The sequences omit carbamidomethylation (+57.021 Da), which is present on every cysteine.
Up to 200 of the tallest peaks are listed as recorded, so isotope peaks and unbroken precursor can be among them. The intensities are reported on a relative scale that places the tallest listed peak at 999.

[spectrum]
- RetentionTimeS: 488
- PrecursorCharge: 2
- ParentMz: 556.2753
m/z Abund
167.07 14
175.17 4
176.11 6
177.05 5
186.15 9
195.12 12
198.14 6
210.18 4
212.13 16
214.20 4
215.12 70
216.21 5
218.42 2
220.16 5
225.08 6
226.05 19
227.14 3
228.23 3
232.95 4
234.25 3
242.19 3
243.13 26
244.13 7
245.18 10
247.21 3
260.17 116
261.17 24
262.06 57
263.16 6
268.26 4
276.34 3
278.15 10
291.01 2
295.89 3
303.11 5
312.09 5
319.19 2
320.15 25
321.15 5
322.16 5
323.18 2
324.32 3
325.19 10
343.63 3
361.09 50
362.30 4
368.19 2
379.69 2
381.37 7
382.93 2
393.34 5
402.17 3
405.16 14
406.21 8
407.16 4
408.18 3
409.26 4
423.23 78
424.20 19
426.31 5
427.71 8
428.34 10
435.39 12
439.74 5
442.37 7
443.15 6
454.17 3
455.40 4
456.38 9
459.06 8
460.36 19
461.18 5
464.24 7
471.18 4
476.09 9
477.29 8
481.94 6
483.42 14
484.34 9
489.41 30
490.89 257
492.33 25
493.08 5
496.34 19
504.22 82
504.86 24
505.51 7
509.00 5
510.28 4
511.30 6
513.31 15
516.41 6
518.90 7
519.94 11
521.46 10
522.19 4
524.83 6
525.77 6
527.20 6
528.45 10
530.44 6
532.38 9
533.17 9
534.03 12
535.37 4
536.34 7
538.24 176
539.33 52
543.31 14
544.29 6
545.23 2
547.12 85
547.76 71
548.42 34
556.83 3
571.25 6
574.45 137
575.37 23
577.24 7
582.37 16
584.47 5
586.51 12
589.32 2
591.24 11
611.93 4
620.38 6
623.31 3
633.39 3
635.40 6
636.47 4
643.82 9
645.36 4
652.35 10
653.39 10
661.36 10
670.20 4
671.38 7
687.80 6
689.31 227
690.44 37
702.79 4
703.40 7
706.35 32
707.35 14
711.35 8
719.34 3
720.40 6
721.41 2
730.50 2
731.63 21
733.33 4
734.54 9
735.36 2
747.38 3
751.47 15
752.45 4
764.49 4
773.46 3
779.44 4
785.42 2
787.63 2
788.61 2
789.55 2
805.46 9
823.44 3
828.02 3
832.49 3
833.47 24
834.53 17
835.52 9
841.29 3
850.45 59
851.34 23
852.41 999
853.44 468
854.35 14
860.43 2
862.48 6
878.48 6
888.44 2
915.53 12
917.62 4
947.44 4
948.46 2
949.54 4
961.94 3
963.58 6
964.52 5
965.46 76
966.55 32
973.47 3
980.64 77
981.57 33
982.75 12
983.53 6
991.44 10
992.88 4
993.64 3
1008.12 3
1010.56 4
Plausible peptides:
#1 MKYDNVVDK (0.99)
PTMs: none; Chemical formula: C48H78N12O16S; Bond coverage: 7 of 8; Protein match: Uncharacterized protein (Tb06.4M18.770, Q584S1); Taxon: Trypanosoma brucei; Order not shown by the fragments: N5-V6
Peak identities: b2-NH3 at 243.13; b2 at 260.17; y2 at 262.06; y3 at 361.09; b3 at 423.23; b3 13C at 424.20; y8 2+ at 490.89; b4 at 538.24; b4 13C at 539.33; prec-H2O 2+ at 547.12; y5 at 574.45; y5 13C at 575.37; y6 at 689.31; y6 13C at 690.44; b7-NH3 at 833.47; b7 at 850.45; b7 13C at 851.34; y7 at 852.41; y7 13C at 853.44; b8 at 965.46; b8 13C at 966.55; y8 at 980.64; y8 13C at 981.57

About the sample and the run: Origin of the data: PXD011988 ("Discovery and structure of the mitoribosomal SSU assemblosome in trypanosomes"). Species sampled: Trypanosoma brucei brucei TREU927. Recorded for this sample: strain: TREU927; material: affinity-purified mitoribosomal small subunit assembly intermediate. Enzyme: trypsin. The mass spectrometer was LTQ Orbitrap Elite. Fragment m/z values are accurate only to about 0.5.